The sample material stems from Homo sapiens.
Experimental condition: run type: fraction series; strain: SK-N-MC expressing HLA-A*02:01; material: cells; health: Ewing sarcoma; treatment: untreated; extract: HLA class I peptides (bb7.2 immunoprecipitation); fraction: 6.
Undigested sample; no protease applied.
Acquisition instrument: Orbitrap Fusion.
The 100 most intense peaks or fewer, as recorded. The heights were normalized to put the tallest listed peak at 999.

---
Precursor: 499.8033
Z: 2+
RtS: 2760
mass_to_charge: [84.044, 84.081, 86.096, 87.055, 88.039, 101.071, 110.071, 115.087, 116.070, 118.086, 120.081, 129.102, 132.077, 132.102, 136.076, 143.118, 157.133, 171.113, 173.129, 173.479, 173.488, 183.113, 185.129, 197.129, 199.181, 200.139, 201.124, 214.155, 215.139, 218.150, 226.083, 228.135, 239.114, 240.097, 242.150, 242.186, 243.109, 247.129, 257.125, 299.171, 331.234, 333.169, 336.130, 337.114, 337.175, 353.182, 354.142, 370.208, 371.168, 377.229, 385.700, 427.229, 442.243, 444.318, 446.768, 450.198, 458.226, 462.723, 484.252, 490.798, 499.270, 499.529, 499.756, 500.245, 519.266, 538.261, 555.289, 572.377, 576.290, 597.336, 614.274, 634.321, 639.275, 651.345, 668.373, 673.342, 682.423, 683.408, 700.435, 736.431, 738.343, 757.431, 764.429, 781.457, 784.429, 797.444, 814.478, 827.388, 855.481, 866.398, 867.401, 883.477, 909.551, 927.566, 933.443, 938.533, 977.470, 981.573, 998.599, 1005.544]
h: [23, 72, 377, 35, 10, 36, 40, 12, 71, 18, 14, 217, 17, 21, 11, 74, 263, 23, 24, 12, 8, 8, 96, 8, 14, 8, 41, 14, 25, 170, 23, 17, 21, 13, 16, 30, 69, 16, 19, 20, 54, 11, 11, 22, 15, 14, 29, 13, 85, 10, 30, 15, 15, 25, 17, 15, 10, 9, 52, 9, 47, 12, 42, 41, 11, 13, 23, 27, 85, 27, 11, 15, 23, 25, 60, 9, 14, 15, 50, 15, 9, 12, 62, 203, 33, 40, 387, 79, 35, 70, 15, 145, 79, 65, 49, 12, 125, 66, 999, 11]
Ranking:
1. ALNQQILKA (very high, 99%)
Mods: none
Theoretical neutral mass: 997.5920 Da
Error: +0.0 ppm
Matched intensity: 66%
Bond coverage: 8 of 8
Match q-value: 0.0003
Protein match: Rhophilin-2 (RHPN2, Q8IUC4)
Residues the ladder does not order: none
Peak assignments: 218.150 = y2; 331.234 = y3; 444.318 = y4; 572.377 = y5; 700.435 = y6; 814.478 = y7; 927.566 = y8; 185.129 = b2; 299.171 = b3; 427.229 = b4; 555.289 = b5; 668.373 = b6; 781.457 = b7; 909.551 = b8; 200.139 = y2-H2O; 201.124 = y2-NH3; 683.408 = y6-NH3; 797.444 = y7-NH3; 538.261 = b5-NH3; 651.345 = b6-NH3; 764.429 = b7-NH3; 446.768 = b8-NH3^2; 157.133 = a2; 490.798 = p-H2O^2; 998.599 = p; 214.155 = internal QI-CO; 228.135 = internal LN; 242.150 = internal QI; 242.186 = internal LK; 243.109 = internal NQ; 257.125 = internal QQ; 370.208 = internal QQI; 371.168 = internal NQQ; 484.252 = internal LNQQ; 84.044 = immonium Q-NH3; 84.081 = immonium K-NH3; 86.096 = immonium L/I; 87.055 = immonium N; 101.071 = immonium Q